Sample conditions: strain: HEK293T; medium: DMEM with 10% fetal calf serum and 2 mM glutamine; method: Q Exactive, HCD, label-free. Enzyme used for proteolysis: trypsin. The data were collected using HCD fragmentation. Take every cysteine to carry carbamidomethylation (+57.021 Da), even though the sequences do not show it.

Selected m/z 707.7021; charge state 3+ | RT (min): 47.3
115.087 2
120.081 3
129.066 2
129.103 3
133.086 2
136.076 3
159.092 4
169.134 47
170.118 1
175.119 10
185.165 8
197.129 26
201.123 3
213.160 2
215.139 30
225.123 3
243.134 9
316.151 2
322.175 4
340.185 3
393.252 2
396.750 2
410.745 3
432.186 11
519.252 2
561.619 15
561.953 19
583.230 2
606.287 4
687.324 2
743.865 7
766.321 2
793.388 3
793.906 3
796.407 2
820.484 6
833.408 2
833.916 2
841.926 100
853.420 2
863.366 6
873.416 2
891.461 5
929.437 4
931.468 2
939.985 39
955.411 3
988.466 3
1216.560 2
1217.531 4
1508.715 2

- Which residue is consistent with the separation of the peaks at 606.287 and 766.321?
  With a residue mass of 160.031, cysteine (C) with carbamidomethylation matches the gap of 160.034.

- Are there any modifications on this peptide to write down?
  No, there is none to report.

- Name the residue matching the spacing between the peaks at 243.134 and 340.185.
  The difference is 97.051, which corresponds to proline (P), residue mass 97.053.

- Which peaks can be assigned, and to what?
  y1 +R 175.12, y5 519.25, y6 +S 606.29, y7 +C 766.32, y8 +P 863.37, y8++ 432.19, y11 +PAW 1217.53, y12++ +R 687.32, y13++ +L 743.87, y14++ +V 793.39, y15++ +P 841.93, y16++ +V 891.46, y17++ +P 939.99, b2 +EI 243.13, b3 +P 340.19, y15-NH3++ 833.41, y17-NH3++ 931.47, b2-H2O 225.12, b3-H2O 322.18, a2 215.14, PV-CO internal 169.13, VL-CO internal 185.17, PV internal 197.13, VL internal 213.16, PVPV internal 393.25, imm(W) 159.09, y15-NH3++ 13C 833.92

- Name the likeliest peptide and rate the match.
  EIPVPVLRPAWPCSSAADR, probability 99%

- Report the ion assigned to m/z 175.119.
  That peak, m/z 175.119, is y1: the last residue (R), charge 1+.

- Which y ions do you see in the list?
  y1, y5, y6, y7, y8, y11, y12, y13, y14, y15, y16 and y17.

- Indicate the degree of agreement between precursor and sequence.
  Taking 707.7018 as the calculated m/z, the error equals +0.4 ppm.

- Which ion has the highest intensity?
  Identity of m/z 841.926: y15++ - the last 15 residues (PVLRPAWPCSSAADR), charge 2+.